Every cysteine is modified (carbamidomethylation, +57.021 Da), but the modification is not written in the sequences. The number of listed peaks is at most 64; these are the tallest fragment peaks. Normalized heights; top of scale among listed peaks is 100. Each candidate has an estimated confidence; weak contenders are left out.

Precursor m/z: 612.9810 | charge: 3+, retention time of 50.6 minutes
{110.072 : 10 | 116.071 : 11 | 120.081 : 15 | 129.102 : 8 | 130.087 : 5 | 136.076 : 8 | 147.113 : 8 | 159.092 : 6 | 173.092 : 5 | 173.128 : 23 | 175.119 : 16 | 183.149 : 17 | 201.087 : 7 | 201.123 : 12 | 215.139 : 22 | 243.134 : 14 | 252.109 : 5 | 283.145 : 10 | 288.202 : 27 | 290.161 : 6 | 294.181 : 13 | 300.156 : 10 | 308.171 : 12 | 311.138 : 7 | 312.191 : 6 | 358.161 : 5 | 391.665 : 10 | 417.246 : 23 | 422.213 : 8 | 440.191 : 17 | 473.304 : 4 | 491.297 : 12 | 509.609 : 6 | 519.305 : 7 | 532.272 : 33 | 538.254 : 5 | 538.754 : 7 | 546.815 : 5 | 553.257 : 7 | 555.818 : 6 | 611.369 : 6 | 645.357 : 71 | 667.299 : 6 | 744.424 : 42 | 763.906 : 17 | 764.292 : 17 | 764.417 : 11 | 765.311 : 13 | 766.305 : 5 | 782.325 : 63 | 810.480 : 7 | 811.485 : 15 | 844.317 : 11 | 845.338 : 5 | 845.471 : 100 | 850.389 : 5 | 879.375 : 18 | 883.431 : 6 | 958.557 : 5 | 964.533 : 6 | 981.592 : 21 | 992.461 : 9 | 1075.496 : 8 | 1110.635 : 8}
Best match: GLHNMGGDPITVIDEIR 99%
Calculated mass: 1835.9200 Da
Precursor error: +0.6 ppm
Source protein: Complement factor B (CFB, P00751)
Organism: Homo sapiens
Precursor neutral mass: 1835.921 Da
Order not shown by the fragments: G1-H3
Matched peaks: 110.072 = Imm-H | 173.128 = int TV-CO | 175.119 = y1 | 201.123 = int TV | 215.139 = int IT | 243.134 = int EI | 252.109 = int HN | 288.202 = y2 | 290.161 = b3-H2O | 294.181 = int PIT-H2O | 308.171 = b3 | 312.191 = int PIT | 358.161 = int IDE | 391.665 = b8²⁺ | 417.246 = y3 | 422.213 = b4 | 440.191 = b9²⁺ | 519.305 = y9-H2O²⁺ | 532.272 = y4 | 538.254 = b11-H2O²⁺ | 538.754 = b11-H2O²⁺ 13C | 553.257 = b5 | 645.357 = y5 | 667.299 = b7 | 744.424 = y6 | 782.325 = b8 | 845.471 = y7 | 879.375 = b9 | 958.557 = y8 | 992.461 = b10 | 1075.496 = b11-H2O

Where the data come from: Sample organism: Homo sapiens. Acquired with HCD fragmentation.